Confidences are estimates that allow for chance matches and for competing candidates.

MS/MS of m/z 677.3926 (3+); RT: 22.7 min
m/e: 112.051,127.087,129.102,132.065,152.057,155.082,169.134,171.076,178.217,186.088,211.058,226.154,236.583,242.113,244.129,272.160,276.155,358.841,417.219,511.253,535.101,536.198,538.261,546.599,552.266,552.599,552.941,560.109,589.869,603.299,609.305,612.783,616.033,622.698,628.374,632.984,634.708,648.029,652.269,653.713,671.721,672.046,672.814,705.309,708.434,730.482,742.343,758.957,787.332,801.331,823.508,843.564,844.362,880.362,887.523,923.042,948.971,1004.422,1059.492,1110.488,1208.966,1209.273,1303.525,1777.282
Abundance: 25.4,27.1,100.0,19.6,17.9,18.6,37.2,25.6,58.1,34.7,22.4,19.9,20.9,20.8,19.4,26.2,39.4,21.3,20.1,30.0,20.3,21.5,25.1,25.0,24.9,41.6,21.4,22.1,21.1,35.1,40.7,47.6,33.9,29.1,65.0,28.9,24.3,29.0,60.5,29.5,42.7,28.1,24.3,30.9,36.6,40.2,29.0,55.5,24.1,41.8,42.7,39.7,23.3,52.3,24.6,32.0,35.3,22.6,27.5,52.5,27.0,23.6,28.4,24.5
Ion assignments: 276.155: y(2) +KE, 730.482: y(6), 843.564: y(7) +I, 708.434: y(13)^2, 758.957: y(14)^2 +T, 887.523: y(16)^2 +EK, 923.042: y(17)^2 +A, 653.713: y(18)^3 +N, 186.088: b(2) +AN, 742.343: b(8)-NH3, 671.721: parent-NH3^3
Proposed sequence: ANAEKTSGSNVKIVKVKKE - 90%
Calculated monoisotopic mass: 2029.1532 Da
Mass error: +1.4 ppm
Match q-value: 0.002
Protein's organism: Homo sapiens
Measured neutral mass: 2029.156 Da

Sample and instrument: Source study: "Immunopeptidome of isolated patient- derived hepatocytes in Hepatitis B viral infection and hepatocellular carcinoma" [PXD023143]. The origin of the sample is Homo sapiens. Conditions of this sample: extract: HLA-I bound peptides (immunoprecipitation). Digestion: none; peptides measured without protease treatment. Fragmentation by HCD; spectra measured on Orbitrap Fusion Lumos.